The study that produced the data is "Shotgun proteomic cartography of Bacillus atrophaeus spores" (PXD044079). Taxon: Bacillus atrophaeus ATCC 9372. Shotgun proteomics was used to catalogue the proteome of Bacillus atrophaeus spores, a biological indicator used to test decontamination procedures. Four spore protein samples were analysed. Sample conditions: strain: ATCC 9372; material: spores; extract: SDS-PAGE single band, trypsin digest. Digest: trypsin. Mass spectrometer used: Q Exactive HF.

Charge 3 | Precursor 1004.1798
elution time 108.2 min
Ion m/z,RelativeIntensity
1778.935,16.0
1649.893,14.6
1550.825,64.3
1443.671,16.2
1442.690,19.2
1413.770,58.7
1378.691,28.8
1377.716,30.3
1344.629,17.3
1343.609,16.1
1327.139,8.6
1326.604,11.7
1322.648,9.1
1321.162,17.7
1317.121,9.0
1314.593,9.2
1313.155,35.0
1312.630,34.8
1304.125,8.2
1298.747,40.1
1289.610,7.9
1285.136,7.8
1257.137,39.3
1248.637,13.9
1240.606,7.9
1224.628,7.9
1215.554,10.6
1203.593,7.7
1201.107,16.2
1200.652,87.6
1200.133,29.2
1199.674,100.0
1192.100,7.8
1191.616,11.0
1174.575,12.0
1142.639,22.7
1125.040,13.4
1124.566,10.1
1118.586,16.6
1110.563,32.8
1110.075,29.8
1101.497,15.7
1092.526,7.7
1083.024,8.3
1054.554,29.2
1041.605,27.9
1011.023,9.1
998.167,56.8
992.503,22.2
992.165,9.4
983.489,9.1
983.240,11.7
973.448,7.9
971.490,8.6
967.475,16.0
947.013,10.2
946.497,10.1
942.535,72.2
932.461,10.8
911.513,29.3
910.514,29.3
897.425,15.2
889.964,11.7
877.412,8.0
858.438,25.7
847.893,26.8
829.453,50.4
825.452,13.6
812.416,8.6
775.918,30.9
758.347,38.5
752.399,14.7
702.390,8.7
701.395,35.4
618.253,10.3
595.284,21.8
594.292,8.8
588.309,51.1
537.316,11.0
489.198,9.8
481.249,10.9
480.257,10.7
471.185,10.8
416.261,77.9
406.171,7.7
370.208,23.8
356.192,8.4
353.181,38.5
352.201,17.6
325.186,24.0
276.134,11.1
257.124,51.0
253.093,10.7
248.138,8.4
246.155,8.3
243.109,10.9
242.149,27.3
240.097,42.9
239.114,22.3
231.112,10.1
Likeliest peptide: QQIQNYQSEIEVHDVGTVIQIGDGIAR
Posterior probability: 99%
Lower-ranked matches: none in contention
Mods: none | Molecular formula: C129H208N38O45 | Monoisotopic mass: 3009.5156 Da | Precursor error: +0.7 ppm | Matched intensity: 65% | Bonds covered: 20 of 26 | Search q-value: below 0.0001 | Taxon: Bacillus atrophaeus | Measured neutral mass: 3009.518 Da
Fragment ions: 239.114 is b2-H2O; 240.097 is b2-NH3; 242.149 is int(QI); 243.109 is int(QN); 246.155 is y2; 253.093 is int(HD); 257.124 is b2; 352.201 is b3-H2O; 353.181 is b3-NH3; 356.192 is int(IQN); 370.208 is b3; 406.171 is int(QNY); 416.261 is y4; 480.257 is b4-H2O; 588.309 is y6; 594.292 is b5-H2O; 595.284 is b5-NH3; 701.395 is y7; 758.347 is b6-NH3; 775.918 is y15²⁺; 812.416 is y8-NH3; 825.452 is y16²⁺; 829.453 is y8; 847.893 is b14-H2O²⁺; 889.964 is y17²⁺; 897.425 is b15-H2O²⁺; 942.535 is y9; 973.448 is b8-NH3; 998.167 is p-H2O³⁺; 1011.023 is y19²⁺; 1041.605 is y10; 1054.554 is y20²⁺; 1083.024 is b19-NH3²⁺; 1101.497 is b9-H2O; 1110.075 is y21-NH3²⁺; 1118.586 is y21²⁺; 1142.639 is y11; 1199.674 is y12; 1203.593 is b21-NH3²⁺; 1215.554 is b10-NH3; 1257.137 is y23²⁺; 1289.610 is b23-NH3²⁺; 1298.747 is y13; 1321.162 is y24²⁺; 1343.609 is b11-H2O; 1377.716 is y25²⁺; 1413.770 is y14; 1442.690 is b12-H2O; 1443.671 is b12-NH3; 1550.825 is y15; 1649.893 is y16; 1778.935 is y17